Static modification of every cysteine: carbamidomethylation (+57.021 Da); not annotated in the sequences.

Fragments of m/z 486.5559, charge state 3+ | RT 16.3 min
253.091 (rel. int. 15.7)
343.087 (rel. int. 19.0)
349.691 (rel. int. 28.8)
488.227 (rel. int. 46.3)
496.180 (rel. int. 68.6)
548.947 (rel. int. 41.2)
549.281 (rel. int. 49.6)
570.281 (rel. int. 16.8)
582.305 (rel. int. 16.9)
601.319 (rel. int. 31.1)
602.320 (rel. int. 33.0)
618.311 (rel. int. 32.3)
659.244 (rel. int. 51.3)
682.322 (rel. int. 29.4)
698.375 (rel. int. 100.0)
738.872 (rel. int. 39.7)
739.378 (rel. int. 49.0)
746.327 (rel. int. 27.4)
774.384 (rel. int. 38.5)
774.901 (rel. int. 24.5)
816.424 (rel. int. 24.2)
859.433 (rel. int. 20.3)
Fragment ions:
y5	601.319
y6 +P	698.375
y6++	349.691
b2 +HD	253.091
b4 +EN	496.180
b5 +Y	659.244
Interpretation: HDENYTPPEVEK
Match confidence: 90%
Modified residues: none | Calculated mass: 1456.6470 Da | Mass error: -0.8 ppm | Intensity explained: 37% | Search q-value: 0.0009 | Protein match: Cytochrome c-type biogenesis protein CcmE (ccmE, P69492) | Location: 130-141 | Order not shown by the fragments: H1-D2, E3-N4, P8-K12

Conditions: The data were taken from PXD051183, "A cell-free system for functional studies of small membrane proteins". The sample originates from Escherichia coli. Sample details: extract: anti-FLAG magnetic bead pull-down. Proteins were cut into peptides with trypsin. Instrument = Orbitrap Exploris 480.